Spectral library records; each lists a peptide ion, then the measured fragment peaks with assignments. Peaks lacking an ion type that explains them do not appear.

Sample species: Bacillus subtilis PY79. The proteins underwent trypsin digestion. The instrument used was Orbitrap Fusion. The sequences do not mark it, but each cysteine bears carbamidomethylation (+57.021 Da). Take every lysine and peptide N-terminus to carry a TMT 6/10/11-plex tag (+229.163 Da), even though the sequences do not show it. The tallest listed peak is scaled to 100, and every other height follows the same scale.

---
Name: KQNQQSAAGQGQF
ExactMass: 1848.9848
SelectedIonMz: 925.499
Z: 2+
peaks:
- [101.071, 8, "immonium Q"]
- [186.087, 29, "internal GQ"]
- [230.170, 28, "whole tag"]
- [243.109, 8, "internal QN"]
- [276.135, 14, "y2-H2O"]
- [277.119, 20, "y2-NH3"]
- [314.146, 8, "internal QGQ"]
- [334.141, 5, "y3-NH3"]
- [559.434, 11, "a1"]
- [587.429, 26, "b1"]
- [613.358, 8, "b7-H2O++"]
- [686.393, 10, "b9++"]
- [687.494, 9, "a2"]
- [715.490, 17, "b2"]
- [829.530, 25, "b3"]
- [929.596, 37, "a4"]
- [957.590, 54, "b4"]
- [1068.624, 6, "b5-NH3"]
- [1085.644, 85, "b5"]
- [1144.686, 38, "a6"]
- [1154.671, 24, "b6-H2O"]
- [1155.667, 28, "b6-H2O isotope"]
- [1172.681, 100, "b6"]
- [1215.723, 29, "a7"]
- [1243.719, 74, "b7"]
- [1286.761, 12, "a8"]
- [1314.752, 43, "b8"]
- [1354.749, 7, "b9-NH3"]
- [1371.782, 5, "b9"]
- [1556.860, 6, "b11"]
Match confidence: 99%